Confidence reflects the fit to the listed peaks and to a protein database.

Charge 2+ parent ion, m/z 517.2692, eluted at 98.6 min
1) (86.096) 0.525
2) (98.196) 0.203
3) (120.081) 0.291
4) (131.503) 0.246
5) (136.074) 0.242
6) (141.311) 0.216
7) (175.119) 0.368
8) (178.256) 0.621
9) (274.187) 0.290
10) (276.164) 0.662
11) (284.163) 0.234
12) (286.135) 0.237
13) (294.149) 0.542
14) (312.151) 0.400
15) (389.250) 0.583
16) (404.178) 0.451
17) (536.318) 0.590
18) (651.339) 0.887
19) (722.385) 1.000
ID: [Gln->pyro-Glu]-QTVADFITR, 99%
Mods: cyclisation to pyroglutamate on the N-terminus | Formula: C46H72N12O15 | Intensity explained: 71% | Bonds covered: 6 of 8 | Measured neutral mass: 1032.524 Da | Residues the ladder does not order: Q1-V3
Fragment ions: 86.096 -> L/I immonium, 120.081 -> F immonium, 175.119 -> y1, 276.164 -> y2, 284.163 -> a3, 294.149 -> b3-18, 312.151 -> b3, 389.250 -> y3, 536.318 -> y4, 651.339 -> y5, 722.385 -> y6

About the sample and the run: Conditions of this sample: organism: Saccharomyces cerevisiae. Digestion of the proteins employed trypsin. Peptide fragmentation: HCD.